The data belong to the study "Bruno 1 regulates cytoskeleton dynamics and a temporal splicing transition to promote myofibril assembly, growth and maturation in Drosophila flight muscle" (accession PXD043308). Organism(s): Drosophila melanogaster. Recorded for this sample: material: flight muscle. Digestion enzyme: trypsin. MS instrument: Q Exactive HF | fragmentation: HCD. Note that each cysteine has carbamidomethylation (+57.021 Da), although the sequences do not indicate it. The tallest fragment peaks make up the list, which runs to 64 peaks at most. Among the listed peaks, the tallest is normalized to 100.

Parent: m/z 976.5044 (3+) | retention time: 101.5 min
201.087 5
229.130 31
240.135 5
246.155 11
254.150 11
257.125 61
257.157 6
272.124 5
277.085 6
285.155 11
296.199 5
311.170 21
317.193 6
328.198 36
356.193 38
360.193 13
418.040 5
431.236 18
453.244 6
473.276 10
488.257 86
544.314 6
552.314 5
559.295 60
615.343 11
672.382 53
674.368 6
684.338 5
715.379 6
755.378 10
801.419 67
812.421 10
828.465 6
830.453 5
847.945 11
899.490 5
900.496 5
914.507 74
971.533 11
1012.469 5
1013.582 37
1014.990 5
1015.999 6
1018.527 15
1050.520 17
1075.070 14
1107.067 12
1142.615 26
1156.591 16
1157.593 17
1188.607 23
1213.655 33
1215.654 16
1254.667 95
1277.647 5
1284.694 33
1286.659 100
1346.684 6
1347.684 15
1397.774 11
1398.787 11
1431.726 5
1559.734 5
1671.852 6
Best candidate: VGAGAPVYLAAVM[+15.9949]EYLAAEVLELAGNAAR + a sodium ion in place of a proton (+21.982 Da) (site open) (90%)
Measured neutral mass: 2926.491 Da
Annotation: 201.087 int. AE; 229.130 y2-NH3; 246.155 y2; 257.125 int. NAA; 272.124 int. AAE; 285.155 b4; 317.193 y3; 328.198 a5; 356.193 b5; 360.193 int. PVY; 431.236 y4; 453.244 b6; 473.276 int. PVYL; 488.257 y5; 544.314 int. PVYLA; 552.314 b7; 559.295 y6; 672.382 y7; 715.379 b8; 801.419 y8; 828.465 b9; 899.490 b10; 900.496 b10 iso1; 914.507 y9; 1013.582 y10; 1018.527 y20-CH4SO++; 1050.520 y20++; 1075.070 y21-CH4SO++; 1107.067 y21++; 1142.615 y11; 1188.607 y22++; 1213.655 y12; 1254.667 y24-CH4SO++; 1277.647 y24-H2O++; 1284.694 y13; 1286.659 y24++; 1397.774 y14; 1398.787 y14 iso1